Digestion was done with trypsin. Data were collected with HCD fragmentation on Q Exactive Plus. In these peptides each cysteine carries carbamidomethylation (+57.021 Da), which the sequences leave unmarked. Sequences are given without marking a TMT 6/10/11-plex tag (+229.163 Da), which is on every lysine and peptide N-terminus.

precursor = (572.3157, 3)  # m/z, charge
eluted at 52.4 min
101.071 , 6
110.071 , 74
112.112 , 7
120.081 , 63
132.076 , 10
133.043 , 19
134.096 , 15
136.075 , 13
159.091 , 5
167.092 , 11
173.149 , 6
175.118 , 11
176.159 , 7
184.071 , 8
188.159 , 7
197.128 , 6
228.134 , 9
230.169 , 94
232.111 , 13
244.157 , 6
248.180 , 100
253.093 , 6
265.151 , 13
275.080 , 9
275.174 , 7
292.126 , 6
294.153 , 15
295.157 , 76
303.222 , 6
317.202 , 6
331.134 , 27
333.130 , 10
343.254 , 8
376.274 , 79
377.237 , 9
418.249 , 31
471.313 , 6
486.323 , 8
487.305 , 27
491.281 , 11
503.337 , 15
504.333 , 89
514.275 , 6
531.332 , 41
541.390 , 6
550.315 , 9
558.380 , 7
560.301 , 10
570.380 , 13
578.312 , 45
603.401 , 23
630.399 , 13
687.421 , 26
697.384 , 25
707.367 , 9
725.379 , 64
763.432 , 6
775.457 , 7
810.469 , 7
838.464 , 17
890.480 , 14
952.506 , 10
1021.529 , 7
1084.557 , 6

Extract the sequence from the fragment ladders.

The precursor ion at m/z 572.3157 carries charge 3+, so its neutral mass is 1713.925 Da.

y ions: C-terminus first, starting mass water plus a proton (19.018):
y1 376.274: +357.256 = K(+229.16)
y2 504.333: +128.059 = Q
y3 603.401: +99.068 = V
y4 763.432: +160.031 = C(+57.02)
Difference between MH+ and the last y ion: 951.50 = a gap, not read here

b series from the N-terminal end, starting value H+ (1.007):
b1 377.237: +376.230 = F with the terminal +229.16
b(n) 491.281: +114.044 = possibly N, or G + G
b(n) 578.312: +87.031 = S
b(n) 725.379: +147.067 = F
b(n) 838.464: +113.085 = L/I
b(n) 952.506: +114.042 = N

These singly charged ions give only part of the sequence: F[114.044]SFLNCVQK. L = Leu or Ile.

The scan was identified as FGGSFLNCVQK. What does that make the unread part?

- GG: calculated 114.043, observed 114.044
The peptide's calculated mass is 1713.928 Da.

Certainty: confident, 99%
Fragment ions:
imm(Q) 101.071
imm(F) 120.081
imm(C(cam)) 133.043
cleaved tag 230.169
y2-NH3^2 244.157
internal GSF 292.126
y1 376.274
b1 377.237
y2-H2O 486.323
y2-NH3 487.305
b3 491.281
y2 504.333
a4 550.315
b4-H2O 560.301
b4 578.312
y3 603.401
a5 697.384
b5-H2O 707.367
b5 725.379
y4 763.432
a6 810.469
b6 838.464
b7 952.506